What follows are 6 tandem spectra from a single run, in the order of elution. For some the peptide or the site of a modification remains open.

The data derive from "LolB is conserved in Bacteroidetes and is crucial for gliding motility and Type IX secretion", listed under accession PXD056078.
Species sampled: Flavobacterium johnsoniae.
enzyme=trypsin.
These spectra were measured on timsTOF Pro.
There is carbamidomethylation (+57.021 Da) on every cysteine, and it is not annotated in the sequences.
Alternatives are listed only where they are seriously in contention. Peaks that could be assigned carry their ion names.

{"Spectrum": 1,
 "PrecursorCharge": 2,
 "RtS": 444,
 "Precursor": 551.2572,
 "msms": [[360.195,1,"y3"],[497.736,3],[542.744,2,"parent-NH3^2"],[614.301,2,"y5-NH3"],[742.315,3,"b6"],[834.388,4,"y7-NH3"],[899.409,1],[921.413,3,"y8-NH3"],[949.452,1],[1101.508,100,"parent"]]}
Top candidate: YSGYRDNAR
Chance of being right: 0.60

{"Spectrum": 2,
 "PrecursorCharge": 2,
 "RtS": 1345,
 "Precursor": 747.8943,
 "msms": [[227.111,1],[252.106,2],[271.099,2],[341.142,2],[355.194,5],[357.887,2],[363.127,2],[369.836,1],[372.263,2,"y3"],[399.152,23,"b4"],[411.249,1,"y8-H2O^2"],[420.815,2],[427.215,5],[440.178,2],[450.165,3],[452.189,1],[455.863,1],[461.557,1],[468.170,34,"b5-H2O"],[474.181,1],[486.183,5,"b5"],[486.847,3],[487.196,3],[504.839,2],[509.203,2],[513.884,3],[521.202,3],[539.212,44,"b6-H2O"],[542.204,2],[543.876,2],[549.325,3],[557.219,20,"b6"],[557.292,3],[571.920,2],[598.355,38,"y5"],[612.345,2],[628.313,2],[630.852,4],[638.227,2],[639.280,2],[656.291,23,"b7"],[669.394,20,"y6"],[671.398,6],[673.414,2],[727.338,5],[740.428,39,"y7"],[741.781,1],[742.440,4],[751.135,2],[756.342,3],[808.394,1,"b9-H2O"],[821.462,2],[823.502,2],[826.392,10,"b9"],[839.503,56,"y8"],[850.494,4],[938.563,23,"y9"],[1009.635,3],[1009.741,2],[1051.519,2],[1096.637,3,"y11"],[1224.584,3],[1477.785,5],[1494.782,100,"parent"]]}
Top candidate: [Gln->pyro-Glu]-QSAESAVVAAPEKPK
Chance of being right: 0.99
Molecular formula: C65H107N17O23 | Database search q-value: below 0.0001 | Residues whose order the peaks leave open: Q1-E4, P11-E12, K13-K15

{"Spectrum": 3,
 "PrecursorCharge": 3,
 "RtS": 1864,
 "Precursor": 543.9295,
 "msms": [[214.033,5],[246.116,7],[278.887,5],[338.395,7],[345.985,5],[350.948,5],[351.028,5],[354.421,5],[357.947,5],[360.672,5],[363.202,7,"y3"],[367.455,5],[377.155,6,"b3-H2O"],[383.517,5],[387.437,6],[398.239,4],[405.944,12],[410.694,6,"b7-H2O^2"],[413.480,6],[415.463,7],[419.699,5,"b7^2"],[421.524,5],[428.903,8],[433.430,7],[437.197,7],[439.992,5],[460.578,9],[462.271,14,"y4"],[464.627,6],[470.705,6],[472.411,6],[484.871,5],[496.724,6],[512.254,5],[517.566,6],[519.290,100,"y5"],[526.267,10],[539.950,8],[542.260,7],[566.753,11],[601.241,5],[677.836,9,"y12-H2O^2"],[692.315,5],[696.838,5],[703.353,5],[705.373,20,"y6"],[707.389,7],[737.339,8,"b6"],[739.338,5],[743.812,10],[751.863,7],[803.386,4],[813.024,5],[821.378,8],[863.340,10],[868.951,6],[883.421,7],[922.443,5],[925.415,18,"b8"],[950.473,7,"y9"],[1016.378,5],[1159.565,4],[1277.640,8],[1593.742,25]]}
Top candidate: QEHVWGTSWGVSTR
Chance of being right: 0.99
Molecular formula: C72H104N22O22 | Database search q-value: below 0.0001 | Residues whose order the peaks leave open: Q1-W5, S12-R14

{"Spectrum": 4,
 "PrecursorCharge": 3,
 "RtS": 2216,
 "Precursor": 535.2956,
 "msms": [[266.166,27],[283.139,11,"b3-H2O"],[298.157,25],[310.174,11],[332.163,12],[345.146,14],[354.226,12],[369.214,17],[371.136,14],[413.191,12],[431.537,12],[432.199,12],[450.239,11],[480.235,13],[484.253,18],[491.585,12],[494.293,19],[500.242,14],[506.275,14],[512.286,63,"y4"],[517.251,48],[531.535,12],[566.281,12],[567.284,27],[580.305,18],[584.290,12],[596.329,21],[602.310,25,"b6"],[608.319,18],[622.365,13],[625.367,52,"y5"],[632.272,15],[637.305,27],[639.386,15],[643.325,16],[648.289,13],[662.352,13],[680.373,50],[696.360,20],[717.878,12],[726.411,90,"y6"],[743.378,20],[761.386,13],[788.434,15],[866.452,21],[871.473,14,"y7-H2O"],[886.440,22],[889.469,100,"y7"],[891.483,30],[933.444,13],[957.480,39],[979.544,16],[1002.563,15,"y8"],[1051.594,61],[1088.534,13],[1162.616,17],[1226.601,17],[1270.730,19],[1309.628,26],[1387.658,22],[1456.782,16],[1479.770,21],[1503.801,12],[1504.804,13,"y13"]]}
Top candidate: VNSISTIYTLDIHK
Chance of being right: 0.90
Molecular formula: C72H118N18O23 | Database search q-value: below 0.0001 | Residues whose order the peaks leave open: N2-T6, D11-K14
Likely also present: AM[Oxidation]LANMACSLIEHK, 3+, precursor 535.59. Ions: 332.163: b3, 639.386: y5, 648.289: b6, 886.440: y7, 957.480: y8

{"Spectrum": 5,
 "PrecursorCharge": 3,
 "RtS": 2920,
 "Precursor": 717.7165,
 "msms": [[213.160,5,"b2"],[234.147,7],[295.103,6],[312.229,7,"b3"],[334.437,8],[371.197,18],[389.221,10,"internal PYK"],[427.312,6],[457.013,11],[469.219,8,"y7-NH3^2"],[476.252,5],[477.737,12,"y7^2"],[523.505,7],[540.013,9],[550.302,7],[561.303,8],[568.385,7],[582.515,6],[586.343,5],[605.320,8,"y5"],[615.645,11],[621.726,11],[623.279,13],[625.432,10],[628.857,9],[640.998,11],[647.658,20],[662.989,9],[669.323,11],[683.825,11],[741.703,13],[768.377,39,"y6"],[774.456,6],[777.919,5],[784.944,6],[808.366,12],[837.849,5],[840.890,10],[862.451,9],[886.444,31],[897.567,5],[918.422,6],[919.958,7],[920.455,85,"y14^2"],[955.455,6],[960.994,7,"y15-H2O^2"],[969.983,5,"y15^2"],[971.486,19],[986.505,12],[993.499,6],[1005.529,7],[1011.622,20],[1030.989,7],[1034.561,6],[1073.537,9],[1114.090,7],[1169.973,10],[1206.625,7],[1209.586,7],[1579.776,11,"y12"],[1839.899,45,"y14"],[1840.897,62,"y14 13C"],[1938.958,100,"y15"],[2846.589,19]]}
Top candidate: LVVPYKPVDWWYESELK
Chance of being right: 0.90
Molecular formula: C106H151N21O27 | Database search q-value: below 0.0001 | Residues whose order the peaks leave open: L1-V2, P4-Y5, K6-W10, E13-K17

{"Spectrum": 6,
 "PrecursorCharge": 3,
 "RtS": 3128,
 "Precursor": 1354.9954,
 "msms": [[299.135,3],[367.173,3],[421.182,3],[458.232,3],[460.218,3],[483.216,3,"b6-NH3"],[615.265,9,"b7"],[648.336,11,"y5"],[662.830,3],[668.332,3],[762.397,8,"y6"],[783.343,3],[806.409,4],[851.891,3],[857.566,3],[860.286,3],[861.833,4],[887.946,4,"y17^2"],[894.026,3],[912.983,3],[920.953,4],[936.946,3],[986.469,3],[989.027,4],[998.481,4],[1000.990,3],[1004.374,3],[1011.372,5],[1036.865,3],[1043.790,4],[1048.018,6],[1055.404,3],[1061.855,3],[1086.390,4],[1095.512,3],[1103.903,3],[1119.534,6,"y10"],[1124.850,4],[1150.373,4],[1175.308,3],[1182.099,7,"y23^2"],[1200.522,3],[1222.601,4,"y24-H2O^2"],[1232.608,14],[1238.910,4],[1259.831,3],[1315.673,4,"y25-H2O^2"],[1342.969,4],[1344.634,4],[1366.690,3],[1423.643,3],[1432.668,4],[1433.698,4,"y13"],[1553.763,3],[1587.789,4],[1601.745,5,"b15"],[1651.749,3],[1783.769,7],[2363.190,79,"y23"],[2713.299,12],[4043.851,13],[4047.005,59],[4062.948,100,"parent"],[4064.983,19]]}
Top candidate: AQAAASDPNFNIQSWVPTAGYVANGVVNTGTAQNPNYVR
Chance of being right: 0.60